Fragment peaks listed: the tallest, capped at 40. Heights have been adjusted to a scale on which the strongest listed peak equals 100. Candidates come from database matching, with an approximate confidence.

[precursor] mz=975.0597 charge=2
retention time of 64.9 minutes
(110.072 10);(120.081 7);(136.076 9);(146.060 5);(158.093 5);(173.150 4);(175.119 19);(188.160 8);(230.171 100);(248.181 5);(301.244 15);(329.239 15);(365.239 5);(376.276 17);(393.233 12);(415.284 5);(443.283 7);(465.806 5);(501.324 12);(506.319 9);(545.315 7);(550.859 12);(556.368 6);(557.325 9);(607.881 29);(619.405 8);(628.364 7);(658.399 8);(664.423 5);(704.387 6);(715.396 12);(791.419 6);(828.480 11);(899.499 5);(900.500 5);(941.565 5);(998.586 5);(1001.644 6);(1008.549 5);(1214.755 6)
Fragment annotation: 136.08 (immonium Y), 158.09 (y1-NH3), 175.12 (y1), 230.17 (intact tag), 301.24 (a1), 329.24 (b1), 415.28 (a2), 443.28 (b2), 557.33 (b3), 628.36 (b4), 715.40 (b5), 828.48 (b6), 941.57 (b7), 998.59 (b8), 1008.55 (y9)
Matches:
#1 [+229.1629]-VNNASLIGLGYTQTLR (confidence 99%)
Modified residues: a TMT 6/10/11-plex tag on the N-terminus
Elemental formula: C83[13C]4H146N23[15N]O26
Precursor error: +5.3 ppm
Intensity explained: 52%
Cleavages seen: 9 of 15
Protein: Non-selective voltage-gated ion channel VDAC3 (Vdac3, Q60931)
Residues: 237-252
Organism: Mus musculus
Stretches of unproven order: L9-L15

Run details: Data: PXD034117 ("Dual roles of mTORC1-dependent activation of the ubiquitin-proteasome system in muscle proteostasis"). The sample material stems from Mus musculus. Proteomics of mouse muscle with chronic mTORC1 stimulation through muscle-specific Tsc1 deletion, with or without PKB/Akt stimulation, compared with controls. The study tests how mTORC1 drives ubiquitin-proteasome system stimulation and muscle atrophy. Recorded for this sample: material: skeletal muscle. Protease used: trypsin. Acquired on Q Exactive HF.